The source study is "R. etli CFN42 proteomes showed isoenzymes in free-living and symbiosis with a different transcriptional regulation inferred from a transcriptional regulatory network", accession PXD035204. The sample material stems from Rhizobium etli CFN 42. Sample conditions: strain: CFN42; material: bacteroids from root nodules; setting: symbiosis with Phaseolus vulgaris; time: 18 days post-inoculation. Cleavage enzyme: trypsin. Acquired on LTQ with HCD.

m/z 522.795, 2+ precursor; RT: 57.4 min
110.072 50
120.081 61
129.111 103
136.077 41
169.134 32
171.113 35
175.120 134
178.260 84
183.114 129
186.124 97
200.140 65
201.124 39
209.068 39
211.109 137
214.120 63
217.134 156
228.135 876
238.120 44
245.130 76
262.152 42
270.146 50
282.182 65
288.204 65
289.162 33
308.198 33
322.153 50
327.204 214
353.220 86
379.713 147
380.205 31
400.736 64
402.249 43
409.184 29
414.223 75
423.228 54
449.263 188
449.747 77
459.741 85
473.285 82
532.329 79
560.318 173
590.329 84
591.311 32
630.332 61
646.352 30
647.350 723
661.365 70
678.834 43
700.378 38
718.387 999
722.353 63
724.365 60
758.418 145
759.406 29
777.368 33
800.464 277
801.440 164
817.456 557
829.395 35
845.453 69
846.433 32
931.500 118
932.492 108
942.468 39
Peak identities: y1 +R (175.120), y2 +N (289.162), y3 +I (402.249), y4 +A (473.285), y5 +S (560.318), y6 +S (647.350), y7 +A (718.387), y8 +V (817.456), y9 +N (931.500), b2 +LN (228.135), b3 +V (327.204), y7-H2O (700.378), b2-NH3 (211.109), a2 (200.140), internal VA (171.113), internal NV-CO (186.124), internal NV (214.120)
Peptide call: LNVASSAINR [0.99]
Explained intensity: 56%